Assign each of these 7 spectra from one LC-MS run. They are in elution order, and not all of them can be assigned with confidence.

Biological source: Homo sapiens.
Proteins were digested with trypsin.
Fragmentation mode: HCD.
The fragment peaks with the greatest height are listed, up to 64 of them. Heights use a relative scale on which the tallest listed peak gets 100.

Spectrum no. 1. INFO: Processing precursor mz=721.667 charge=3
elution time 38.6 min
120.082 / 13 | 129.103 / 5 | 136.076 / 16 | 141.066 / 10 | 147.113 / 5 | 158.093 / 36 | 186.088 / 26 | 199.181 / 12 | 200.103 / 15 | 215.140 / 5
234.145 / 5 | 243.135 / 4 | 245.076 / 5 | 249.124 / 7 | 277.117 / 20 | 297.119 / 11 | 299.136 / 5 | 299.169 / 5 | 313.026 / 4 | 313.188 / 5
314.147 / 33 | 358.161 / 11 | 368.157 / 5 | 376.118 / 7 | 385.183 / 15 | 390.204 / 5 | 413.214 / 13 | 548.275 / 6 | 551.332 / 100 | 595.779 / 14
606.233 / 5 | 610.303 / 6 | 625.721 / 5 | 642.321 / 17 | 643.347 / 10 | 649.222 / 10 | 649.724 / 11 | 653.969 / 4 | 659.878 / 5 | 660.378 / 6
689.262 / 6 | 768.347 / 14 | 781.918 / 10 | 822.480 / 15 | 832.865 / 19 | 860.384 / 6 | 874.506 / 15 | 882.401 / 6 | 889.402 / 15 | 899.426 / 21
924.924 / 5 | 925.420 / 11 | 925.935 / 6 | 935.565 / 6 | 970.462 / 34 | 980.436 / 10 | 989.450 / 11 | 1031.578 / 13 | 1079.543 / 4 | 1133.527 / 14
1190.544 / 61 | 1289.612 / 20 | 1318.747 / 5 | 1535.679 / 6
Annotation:
- y1-H2O, 129.10
- immonium Y, 136.08
- y1, 147.11
- a2, 158.09
- b2, 186.09
- int(AQ), 200.10
- int(IE-CO), 215.14
- int(IE), 243.14
- int(ED), 245.08
- b3-NH3, 297.12
- int(QAI), 313.19
- b3, 314.15
- int(IED), 358.16
- b4-NH3, 368.16
- int(EDM), 376.12
- b4, 385.18
- y3, 413.21
- y10++, 595.78
- y5, 642.32
- y13++, 768.35
- y14++, 832.87
- y7-NH3, 882.40
- y15++, 889.40
- y7, 899.43
- y16++, 924.92
- y16++ M+1, 925.42
- y8, 970.46
- y17-NH3++, 980.44
- y9, 1133.53
- y10, 1190.54
- y11, 1289.61
- y13, 1535.68
Plausible peptides:
* NAQAIEDMVGYAQETQHEK as its M+1 isotope, strong, 90%

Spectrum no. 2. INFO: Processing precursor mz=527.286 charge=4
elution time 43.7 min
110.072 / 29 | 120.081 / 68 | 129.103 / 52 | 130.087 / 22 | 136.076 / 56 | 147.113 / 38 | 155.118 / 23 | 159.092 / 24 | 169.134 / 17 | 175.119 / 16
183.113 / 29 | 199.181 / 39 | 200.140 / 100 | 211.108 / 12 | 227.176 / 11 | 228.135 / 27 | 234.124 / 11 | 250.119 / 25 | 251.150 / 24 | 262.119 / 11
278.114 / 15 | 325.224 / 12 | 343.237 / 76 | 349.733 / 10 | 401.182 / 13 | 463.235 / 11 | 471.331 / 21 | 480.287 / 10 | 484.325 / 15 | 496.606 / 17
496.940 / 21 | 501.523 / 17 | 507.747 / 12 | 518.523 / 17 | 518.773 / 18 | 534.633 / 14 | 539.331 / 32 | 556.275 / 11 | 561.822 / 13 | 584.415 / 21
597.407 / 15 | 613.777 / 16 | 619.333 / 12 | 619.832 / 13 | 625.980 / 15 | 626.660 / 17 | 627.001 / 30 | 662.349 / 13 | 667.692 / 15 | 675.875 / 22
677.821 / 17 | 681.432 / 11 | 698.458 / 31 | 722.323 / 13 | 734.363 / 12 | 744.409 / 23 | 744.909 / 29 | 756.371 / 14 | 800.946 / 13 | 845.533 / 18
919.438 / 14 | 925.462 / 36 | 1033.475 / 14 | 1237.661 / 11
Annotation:
- immonium H, 110.07
- immonium F, 120.08
- y1-H2O, 129.10
- y1-NH3, 130.09
- immonium Y, 136.08
- y1, 147.11
- a2, 200.14
- b2-NH3, 211.11
- b2, 228.14
- int(NF-CO), 234.12
- int(NY-CO), 250.12
- int(LH), 251.15
- int(NF), 262.12
- int(NY), 278.11
- y3-H2O, 325.22
- y3, 343.24
- y6++, 349.73
- y4, 471.33
- y8++, 480.29
- y12+++, 496.61
- y12+++ M+1, 496.94
- y9++, 561.82
- y5, 584.42
- y10++, 619.33
- y10++ M+1, 619.83
- y11++, 675.88
- y6-NH3, 681.43
- y6, 698.46
- y12++, 744.41
- y12++ M+1, 744.91
- y13++, 800.95
- y7, 845.53
- y10, 1237.66
Plausible peptides:
* NLNYLHLDYNFNLKPVK as its M+1 isotope, strong, 85%

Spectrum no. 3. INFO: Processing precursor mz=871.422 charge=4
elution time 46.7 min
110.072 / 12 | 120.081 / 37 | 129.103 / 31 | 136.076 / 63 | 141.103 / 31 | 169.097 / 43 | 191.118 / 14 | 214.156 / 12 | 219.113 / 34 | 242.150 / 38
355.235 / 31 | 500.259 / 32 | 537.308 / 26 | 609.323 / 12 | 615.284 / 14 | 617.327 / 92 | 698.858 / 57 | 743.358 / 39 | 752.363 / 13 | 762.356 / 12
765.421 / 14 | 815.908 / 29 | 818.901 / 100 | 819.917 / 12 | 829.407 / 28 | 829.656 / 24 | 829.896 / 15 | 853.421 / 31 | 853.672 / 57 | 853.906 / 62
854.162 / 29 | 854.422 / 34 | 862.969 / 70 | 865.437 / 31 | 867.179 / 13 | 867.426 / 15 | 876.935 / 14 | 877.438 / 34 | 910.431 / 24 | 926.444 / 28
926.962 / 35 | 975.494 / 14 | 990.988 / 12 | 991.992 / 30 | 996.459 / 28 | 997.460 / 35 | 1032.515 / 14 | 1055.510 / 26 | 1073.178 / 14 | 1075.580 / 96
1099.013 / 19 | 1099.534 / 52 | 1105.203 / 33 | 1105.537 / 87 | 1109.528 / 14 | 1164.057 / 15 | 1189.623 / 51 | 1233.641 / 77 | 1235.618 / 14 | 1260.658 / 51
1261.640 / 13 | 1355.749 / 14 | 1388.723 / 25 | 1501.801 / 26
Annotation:
- immonium H, 110.07
- immonium F, 120.08
- a2, 141.10
- b2, 169.10
- y4, 500.26
- y5, 615.28
- y6, 762.36
- b14++, 815.91
- b21+++, 829.41
- y15++, 926.44
- b17-H2O++, 975.49
- y8, 996.46
- y8 M+1, 997.46
- y27+++, 1105.20
- y27+++ M+1, 1105.54
- y9, 1109.53
Plausible peptides:
* APPHELTEEEKQQILHSEEFLSFFDHSTR as its M+1 isotope, strong, 85%

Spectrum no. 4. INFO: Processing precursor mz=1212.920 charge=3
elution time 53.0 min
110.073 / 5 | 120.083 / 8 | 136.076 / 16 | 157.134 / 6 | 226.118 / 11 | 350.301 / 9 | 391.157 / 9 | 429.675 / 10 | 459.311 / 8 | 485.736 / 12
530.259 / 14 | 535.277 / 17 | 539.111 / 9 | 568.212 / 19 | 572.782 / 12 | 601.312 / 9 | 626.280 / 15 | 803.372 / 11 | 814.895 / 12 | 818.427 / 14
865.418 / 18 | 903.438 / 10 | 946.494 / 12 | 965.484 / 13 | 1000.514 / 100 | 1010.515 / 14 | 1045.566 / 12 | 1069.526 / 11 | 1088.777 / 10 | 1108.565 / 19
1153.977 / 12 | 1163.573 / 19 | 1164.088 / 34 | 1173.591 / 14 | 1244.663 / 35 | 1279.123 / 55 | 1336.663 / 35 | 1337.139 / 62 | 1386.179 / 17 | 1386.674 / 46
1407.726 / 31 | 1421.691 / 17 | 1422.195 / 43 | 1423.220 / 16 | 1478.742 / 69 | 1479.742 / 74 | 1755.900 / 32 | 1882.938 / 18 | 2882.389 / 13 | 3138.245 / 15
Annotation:
- immonium H, 110.07
- immonium F, 120.08
- immonium Y, 136.08
- int(GAP), 226.12
- b5, 568.21
- int(PNTSPE), 626.28
- b8, 865.42
- y9, 1000.51
- y18++, 1010.52
- y20++, 1108.57
- y21-H2O++, 1164.09
- y23++, 1279.12
- y24++, 1336.66
- y25++, 1386.18
- y25++ M+1, 1386.67
- y26++, 1421.69
- y26++ M+1, 1422.20
- y17, 1882.94
Plausible peptides:
* MGYTDILAVDPDEPVHGAPFYFSLPNTSPEISR as its M+1 isotope, strong, 90%

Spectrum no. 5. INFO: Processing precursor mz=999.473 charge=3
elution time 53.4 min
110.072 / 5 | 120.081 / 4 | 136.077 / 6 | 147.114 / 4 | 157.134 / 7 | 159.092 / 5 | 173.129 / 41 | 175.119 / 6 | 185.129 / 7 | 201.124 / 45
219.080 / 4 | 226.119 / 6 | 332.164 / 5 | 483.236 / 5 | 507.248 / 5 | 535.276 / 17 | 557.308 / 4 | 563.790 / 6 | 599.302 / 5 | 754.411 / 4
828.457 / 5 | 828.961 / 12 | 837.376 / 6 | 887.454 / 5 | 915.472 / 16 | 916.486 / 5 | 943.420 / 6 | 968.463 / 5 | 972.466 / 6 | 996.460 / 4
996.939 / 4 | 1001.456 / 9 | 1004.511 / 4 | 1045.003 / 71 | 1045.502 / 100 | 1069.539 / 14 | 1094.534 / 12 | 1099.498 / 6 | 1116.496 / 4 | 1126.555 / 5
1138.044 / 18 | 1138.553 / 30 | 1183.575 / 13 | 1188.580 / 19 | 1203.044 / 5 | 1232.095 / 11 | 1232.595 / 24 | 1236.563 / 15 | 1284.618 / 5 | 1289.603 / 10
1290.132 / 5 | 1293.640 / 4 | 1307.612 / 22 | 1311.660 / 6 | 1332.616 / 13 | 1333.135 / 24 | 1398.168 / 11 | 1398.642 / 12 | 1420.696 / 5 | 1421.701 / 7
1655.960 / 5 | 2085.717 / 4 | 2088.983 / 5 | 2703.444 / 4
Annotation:
- immonium H, 110.07
- immonium Y, 136.08
- int(LA-CO), 157.13
- immonium W, 159.09
- a2, 173.13
- y1, 175.12
- int(LA), 185.13
- b2, 201.12
- int(MS), 219.08
- b3, 332.16
- int(PAWQ), 483.24
- y7, 837.38
- y16++, 996.46
- y17++, 1045.00
- y17++ M+1, 1045.50
- y18++, 1094.53
- y9, 1099.50
- y19++, 1138.04
- y19++ M+1, 1138.55
- y20++, 1188.58
- y21++, 1232.10
- y21++ M+1, 1232.60
- y10, 1236.56
- y22++, 1289.60
- y11, 1307.61
- y23++, 1333.14
- y24++, 1398.64
- y12, 1420.70
- y12 M+1, 1421.70
- y17, 2088.98
Plausible peptides:
* TVMSN(+0.98)STSVPAWQWLAHVYQSQGMMR, weak, 60%
* TVMSNSTSVPAWQWLAHVYQSQGMMR as its M+1 isotope, weak, 40%
The extra dalton could be deamidation or an isotope peak.

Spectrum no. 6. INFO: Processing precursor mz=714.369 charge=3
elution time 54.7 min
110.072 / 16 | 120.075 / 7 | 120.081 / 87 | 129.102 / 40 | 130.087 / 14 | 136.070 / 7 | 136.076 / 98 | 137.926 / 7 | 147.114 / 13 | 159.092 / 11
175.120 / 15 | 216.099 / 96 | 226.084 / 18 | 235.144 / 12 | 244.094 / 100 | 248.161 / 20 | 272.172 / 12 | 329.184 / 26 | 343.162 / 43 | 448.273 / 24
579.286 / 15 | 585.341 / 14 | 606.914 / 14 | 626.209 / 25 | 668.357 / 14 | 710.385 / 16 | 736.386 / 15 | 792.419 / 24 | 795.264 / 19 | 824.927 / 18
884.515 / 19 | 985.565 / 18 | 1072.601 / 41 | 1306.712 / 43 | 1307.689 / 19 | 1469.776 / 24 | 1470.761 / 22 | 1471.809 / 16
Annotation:
- immonium H, 110.07
- immonium F, 120.08
- y1-H2O, 129.10
- y1-NH3, 130.09
- immonium Y, 136.08
- y1, 147.11
- a2, 216.10
- b2-H2O, 226.08
- b2, 244.09
- y2, 248.16
- int(SQL), 329.18
- b3, 343.16
- y4, 448.27
- y5, 585.34
- y8, 884.52
- y9, 985.57
- y10, 1072.60
- y12, 1306.71
- y13, 1469.78
Plausible peptides:
* NEVSQLYSFSTSLVHSITK as its M+1 isotope, strong, 90%

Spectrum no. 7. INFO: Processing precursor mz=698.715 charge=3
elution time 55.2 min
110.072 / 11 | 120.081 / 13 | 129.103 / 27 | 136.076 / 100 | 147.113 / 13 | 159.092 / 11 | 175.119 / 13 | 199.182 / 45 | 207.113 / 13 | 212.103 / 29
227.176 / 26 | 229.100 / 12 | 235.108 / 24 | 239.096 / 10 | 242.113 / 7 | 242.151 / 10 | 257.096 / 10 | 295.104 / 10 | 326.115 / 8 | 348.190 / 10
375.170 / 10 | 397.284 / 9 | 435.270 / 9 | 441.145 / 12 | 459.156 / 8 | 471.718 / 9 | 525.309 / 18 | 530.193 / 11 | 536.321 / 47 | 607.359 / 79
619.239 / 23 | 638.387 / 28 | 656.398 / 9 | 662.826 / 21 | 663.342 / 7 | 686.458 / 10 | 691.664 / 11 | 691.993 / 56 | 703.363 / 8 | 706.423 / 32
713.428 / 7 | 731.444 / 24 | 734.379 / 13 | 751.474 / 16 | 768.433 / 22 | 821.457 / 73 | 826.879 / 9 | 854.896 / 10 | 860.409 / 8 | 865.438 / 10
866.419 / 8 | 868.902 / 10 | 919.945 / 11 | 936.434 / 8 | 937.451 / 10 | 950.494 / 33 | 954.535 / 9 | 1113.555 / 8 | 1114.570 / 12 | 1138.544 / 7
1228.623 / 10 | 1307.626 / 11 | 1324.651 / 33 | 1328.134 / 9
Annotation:
- immonium F, 120.08
- immonium Y, 136.08
- y1, 175.12
- a2, 199.18
- int(PN), 212.10
- b2, 227.18
- b4, 397.28
- y3, 435.27
- y4, 536.32
- y5, 607.36
- int(PNYED), 619.24
- b7-H2O, 638.39
- b7, 656.40
- y11++, 662.83
- y6, 706.42
- b8-H2O, 751.47
- y7, 821.46
- y8, 950.49
- y9, 1113.56
- y11-NH3, 1307.63
- y11, 1324.65
Plausible peptides:
* LIGLSATLPNYEDVATFLR as its M+1 isotope, strong, 90%